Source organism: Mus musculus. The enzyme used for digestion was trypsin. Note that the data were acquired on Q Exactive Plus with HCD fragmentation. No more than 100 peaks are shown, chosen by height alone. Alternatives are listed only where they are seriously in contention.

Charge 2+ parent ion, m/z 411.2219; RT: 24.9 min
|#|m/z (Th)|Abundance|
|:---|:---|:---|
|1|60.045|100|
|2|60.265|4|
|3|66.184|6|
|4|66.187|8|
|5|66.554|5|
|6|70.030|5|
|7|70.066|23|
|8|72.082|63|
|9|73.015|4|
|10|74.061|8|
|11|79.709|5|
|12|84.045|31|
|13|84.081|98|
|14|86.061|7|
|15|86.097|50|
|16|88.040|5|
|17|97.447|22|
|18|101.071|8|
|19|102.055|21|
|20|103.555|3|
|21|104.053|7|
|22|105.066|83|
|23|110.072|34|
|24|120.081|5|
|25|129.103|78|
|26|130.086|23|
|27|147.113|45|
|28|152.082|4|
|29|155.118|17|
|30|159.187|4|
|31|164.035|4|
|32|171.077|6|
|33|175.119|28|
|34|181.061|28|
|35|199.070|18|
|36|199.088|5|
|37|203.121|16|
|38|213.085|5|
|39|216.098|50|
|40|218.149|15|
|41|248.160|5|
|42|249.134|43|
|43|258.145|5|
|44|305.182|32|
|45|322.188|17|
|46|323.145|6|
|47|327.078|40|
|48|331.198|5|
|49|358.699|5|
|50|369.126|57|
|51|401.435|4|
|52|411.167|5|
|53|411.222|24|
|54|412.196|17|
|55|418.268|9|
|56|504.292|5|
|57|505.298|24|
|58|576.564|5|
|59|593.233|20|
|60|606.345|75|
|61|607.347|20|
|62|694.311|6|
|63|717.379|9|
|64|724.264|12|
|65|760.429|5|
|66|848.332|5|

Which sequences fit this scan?
- SQTSLSAK (0.99)

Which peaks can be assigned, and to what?
60.05 (a1), 84.08 (Imm-K-NH3), 129.10 (y1-H2O), 606.35 (y6), 86.10 (Imm-L/I), 216.10 (b2), 147.11 (y1), 305.18 (y3), 84.05 (Imm-Q-NH3), 411.22 (p(2+)), 505.30 (y5), 130.09 (y1-NH3), 607.35 (y6 13C), 199.07 (b2-NH3), 218.15 (y2), 418.27 (y4), 717.38 (y7-NH3), 101.07 (Imm-Q), 74.06 (Imm-T), 358.70 (y7-H2O(2+))

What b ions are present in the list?
b2.

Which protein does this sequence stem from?
Bridge-like lipid transfer protein family member 3B (Bltp3b, A2RSJ4), residues 1077 to 1084.

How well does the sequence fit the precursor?
The theoretical m/z is 411.2218, which gives an error of +0.2 ppm.